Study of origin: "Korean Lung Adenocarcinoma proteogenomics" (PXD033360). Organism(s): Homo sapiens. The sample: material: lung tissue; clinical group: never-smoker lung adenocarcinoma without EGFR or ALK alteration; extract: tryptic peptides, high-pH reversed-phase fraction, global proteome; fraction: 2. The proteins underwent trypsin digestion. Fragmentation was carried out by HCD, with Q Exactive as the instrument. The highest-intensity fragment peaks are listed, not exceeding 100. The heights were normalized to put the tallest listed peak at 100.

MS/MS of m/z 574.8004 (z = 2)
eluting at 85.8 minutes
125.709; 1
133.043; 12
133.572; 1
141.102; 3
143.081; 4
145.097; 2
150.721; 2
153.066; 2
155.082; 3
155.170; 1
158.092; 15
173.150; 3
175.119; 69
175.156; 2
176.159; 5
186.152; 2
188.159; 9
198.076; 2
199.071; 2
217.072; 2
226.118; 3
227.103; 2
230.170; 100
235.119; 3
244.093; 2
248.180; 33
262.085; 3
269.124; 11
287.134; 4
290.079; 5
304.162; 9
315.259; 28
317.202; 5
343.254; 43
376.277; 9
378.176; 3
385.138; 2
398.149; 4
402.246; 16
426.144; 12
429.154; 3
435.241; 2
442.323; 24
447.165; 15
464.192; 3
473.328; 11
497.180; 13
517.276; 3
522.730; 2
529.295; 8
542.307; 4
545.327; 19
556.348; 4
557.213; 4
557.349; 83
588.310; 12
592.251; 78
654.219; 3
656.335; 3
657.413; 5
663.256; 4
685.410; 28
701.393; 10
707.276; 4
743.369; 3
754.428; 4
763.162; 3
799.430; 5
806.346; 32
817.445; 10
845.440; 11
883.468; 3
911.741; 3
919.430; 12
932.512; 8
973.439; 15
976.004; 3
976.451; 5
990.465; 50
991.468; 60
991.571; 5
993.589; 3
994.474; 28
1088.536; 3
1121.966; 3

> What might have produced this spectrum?
[TMT6plex]-IVDQC[Carbamidomethyl]ER (prob. 99%)

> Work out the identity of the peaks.
C(cam) immonium 133.043, y1-NH3 158.092, y1 175.119, whole tag 230.170, internal-DQ 244.093, internal-C[Carbamidomethyl]E-CO 262.085, y2-NH3 287.134, internal-C[Carbamidomethyl]E 290.079, y2 304.162, a1 315.259, b1 343.254, b2 442.323, y3-NH3 447.165, y3 464.192, b3 557.349, y4 592.251, a4 657.413, b4 685.410, y5 707.276, y6 806.346, a5 817.445, b5 845.440

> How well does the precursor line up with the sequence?
A theoretical m/z of 574.8002 puts the error at +0.3 ppm.

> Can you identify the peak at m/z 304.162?
m/z 304.162 is labelled y2, which refers to the last 2 residues (ER), charge 1+.